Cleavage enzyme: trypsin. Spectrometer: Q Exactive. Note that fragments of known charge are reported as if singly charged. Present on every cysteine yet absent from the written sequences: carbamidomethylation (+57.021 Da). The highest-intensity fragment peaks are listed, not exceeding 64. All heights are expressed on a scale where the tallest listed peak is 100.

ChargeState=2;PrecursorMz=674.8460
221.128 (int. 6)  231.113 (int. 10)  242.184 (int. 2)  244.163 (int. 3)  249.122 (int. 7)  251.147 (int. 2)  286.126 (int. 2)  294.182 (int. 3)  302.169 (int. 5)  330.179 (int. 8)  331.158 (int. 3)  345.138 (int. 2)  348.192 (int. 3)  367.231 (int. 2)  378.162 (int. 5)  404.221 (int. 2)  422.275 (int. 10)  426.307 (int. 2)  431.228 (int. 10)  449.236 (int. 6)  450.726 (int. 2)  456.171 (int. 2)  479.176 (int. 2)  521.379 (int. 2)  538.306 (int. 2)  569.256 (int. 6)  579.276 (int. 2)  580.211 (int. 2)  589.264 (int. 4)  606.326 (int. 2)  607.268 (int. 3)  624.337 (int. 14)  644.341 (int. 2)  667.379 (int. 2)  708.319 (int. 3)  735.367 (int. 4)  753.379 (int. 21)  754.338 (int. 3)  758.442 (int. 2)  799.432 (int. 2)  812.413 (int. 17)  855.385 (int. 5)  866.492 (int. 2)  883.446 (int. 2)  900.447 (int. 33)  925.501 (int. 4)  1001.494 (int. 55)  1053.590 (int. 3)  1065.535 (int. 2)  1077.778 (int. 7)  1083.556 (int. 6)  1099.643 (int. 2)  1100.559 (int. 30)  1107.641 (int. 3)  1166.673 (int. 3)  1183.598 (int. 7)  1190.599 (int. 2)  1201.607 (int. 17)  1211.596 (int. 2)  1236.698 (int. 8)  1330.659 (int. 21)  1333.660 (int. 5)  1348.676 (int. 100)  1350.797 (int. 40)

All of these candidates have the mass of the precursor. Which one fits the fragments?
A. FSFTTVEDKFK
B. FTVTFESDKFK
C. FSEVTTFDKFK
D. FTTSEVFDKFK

FTVTFESDKFK, listed as B.

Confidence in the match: 99%
Labelled peaks: 1348.676 (p); 1001.494 (y8); 900.447 (y7); 1100.559 (y9); 753.379 (y6); 1201.607 (y10); 624.337 (y5); 431.228 (b4-H2O); 422.275 (y3); 231.113 (b2-H2O); 330.179 (b3-H2O); 1183.598 (y10-H2O); 249.122 (b2); 221.128 (a2); 449.236 (b4); 302.169 (TVT internal); 735.367 (y6-H2O); 348.192 (b3); 294.182 (y2); 450.726 (y7^2+); 479.176 (FESD internal); 606.326 (y5-H2O)